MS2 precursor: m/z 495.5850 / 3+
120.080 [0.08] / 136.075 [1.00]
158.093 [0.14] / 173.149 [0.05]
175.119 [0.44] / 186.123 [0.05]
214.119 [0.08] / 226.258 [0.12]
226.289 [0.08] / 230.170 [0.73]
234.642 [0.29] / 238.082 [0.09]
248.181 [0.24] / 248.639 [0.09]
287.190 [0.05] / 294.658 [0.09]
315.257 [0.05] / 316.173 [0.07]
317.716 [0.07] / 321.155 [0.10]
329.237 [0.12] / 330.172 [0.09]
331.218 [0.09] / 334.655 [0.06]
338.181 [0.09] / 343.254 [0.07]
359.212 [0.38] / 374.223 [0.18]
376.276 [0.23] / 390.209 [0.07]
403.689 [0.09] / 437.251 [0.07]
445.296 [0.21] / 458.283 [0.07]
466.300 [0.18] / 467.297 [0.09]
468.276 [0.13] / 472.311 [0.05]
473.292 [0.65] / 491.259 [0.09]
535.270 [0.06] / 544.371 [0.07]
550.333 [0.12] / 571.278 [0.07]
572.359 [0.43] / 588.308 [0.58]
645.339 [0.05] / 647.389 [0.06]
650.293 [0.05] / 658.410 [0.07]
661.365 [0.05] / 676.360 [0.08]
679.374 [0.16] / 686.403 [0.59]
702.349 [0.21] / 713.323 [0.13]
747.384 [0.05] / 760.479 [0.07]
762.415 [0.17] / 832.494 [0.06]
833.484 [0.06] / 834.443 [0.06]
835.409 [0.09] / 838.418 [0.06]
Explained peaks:
  175.119 y1
  338.181 y2
  437.251 y3
  550.333 y4
  679.374 y5
  359.212 b1
  248.639 b2^2
  330.172 b3^2
  403.689 b4^2
  158.093 y1-NH3
  321.155 y2-NH3
  661.365 y5-H2O
  762.415 y6-CH4SO
  331.218 a1
  468.276 a2
  136.075 Y immonium
  230.170 intact tag
Interpretation: [TMT6plex]-EHYM[Oxidation]ELVYR
Assignment confidence: high
Modifications: a TMT 6/10/11-plex tag on the N-terminus and oxidation on M4; Molecular formula: C64[13C]4H102N15[15N]O19S; Error: -0.0 ppm; Explained intensity: 38%; Cleavages seen: 8 of 8; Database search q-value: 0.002; Protein match: DNA-directed RNA polymerase I subunit RPA1 (POLR1A, O95602); Species: Homo sapiens; Precursor neutral mass: 1483.733 Da; Order taken from the database: none

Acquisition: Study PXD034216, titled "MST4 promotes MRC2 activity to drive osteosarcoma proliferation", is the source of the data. The biological source of the sample is Homo sapiens. Proteolytic enzyme: trypsin. The measurements used Orbitrap Fusion as the mass spectrometer and HCD for fragmentation.